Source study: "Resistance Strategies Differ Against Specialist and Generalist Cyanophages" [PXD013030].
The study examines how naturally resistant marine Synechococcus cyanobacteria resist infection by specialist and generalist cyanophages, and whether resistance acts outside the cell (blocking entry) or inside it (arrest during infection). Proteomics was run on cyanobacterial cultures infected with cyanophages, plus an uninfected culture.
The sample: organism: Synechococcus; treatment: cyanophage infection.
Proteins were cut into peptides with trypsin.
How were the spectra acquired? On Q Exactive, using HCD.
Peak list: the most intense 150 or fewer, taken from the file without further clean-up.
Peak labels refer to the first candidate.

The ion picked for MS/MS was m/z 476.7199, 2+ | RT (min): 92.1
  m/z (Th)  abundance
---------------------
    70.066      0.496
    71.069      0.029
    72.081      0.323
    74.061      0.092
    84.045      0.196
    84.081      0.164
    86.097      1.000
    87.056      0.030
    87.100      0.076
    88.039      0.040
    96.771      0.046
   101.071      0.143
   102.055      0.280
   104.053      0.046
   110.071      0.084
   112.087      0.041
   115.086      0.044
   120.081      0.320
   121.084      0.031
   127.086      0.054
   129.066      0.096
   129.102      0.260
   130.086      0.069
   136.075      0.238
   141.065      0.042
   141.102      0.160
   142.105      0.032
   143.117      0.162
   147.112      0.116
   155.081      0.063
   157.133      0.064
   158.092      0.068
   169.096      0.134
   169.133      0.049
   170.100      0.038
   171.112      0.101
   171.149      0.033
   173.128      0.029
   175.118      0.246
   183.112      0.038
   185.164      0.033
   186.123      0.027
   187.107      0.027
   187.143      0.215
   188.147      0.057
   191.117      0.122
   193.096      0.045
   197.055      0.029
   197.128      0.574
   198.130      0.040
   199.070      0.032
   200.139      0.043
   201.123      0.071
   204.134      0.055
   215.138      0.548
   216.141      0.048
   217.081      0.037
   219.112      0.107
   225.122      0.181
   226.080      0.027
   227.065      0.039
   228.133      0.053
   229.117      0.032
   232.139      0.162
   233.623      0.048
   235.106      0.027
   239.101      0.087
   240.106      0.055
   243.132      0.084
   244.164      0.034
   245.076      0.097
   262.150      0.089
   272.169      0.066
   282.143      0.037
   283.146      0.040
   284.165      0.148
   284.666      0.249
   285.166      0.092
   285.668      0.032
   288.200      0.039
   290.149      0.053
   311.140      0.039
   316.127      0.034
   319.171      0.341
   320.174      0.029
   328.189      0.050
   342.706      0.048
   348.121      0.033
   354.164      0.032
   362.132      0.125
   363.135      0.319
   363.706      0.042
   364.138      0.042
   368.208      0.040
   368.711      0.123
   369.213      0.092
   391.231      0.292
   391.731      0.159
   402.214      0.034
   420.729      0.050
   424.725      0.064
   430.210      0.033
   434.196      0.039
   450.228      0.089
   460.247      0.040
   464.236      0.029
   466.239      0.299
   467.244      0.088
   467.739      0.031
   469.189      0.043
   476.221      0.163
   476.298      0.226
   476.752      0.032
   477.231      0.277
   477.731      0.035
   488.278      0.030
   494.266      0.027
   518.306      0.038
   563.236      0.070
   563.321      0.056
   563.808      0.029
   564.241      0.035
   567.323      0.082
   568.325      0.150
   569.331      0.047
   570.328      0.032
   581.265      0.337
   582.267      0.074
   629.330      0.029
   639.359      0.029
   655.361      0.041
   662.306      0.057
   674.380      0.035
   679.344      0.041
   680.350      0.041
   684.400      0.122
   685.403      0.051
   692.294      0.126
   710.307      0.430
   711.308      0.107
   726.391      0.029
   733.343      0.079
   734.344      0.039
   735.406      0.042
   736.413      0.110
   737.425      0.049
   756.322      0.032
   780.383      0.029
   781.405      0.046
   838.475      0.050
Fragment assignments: 175.118 [y1]; 232.139 [y2]; 319.171 [y3]; 466.239 [y4]; 233.623 [y4 2+]; 581.265 [y5]; 710.307 [y6]; 243.132 [b2]; 158.092 [y1-NH3]; 692.294 [y6-H2O]; 225.122 [b2-H2O]; 354.164 [b3-H2O]; 469.189 [b4-H2O]; 102.055 [a1]; 215.138 [a2]; 84.045 [imm. E-H2O]; 86.097 [imm. L/I]; 88.039 [imm. D]; 112.087 [imm. R-NH3]; 120.081 [imm. F]; 87.100 [imm. L/I 13C]; 121.084 [imm. F 13C]; 216.141 [a2 13C]; 320.174 [y3 13C]; 467.244 [y4 13C]; 582.267 [y5 13C]; 711.308 [y6 13C]
Candidates:
* EIEDFSGR, 99%
Modifications: none | Molecular formula: C40H61N11O16 | Monoisotopic mass: 951.4298 Da | Mass error: -4.7 ppm | Matched intensity: 34% | Bond coverage: 6 of 7 | Residues whose order the peaks leave open: E1-I2